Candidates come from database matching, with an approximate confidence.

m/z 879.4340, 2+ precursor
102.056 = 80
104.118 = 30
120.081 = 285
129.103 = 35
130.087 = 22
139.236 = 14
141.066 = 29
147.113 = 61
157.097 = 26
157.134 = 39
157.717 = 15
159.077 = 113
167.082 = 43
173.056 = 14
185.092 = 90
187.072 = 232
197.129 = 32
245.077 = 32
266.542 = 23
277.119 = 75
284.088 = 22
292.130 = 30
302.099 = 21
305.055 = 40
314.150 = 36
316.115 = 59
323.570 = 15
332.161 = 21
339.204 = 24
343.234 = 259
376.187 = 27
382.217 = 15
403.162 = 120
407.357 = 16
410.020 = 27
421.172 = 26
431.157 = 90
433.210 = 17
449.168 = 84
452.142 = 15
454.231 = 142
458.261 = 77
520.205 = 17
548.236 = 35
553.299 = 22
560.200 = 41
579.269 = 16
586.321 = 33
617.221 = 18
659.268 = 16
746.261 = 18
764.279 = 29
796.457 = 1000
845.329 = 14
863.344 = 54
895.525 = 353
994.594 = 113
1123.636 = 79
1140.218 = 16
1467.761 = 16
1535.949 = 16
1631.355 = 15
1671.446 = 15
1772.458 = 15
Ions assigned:
796.457  y7
895.525  y8
120.081  imm(F)
343.234  y3
187.072  b2
454.231  PIQD internal
159.077  a2
994.594  y9
449.168  EDGF internal
102.056  imm(E)
1123.636  y10
458.261  y4
277.119  FE internal
147.113  y1
316.115  b3
863.344  b8
129.103  y1-H2O
586.321  y5
197.129  VP internal
245.077  DE internal
764.279  b7
376.187  FEV internal
339.204  PIQ internal
130.087  y1-NH3
284.088  EDG-H2O internal
302.099  EDG internal
746.261  b7-H2O
617.221  b6-H2O
433.210  GFEV internal
845.329  b8-H2O
173.056  DG internal
Ranked matches:
- ADEDGFEVVPIQDPVK: very strong
Modified residues: none
Chemical formula: C78H120N18O28
Error: +0.9 ppm
Explained intensity: 77%
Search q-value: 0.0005

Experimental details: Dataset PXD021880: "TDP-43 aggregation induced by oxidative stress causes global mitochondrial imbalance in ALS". This one is from Mus musculus. The digest was prepared with trypsin. The mass spectrometer was Q Exactive HF. Processing: isotope clusters collapsed and converted to charge 1; other peaks left as measured.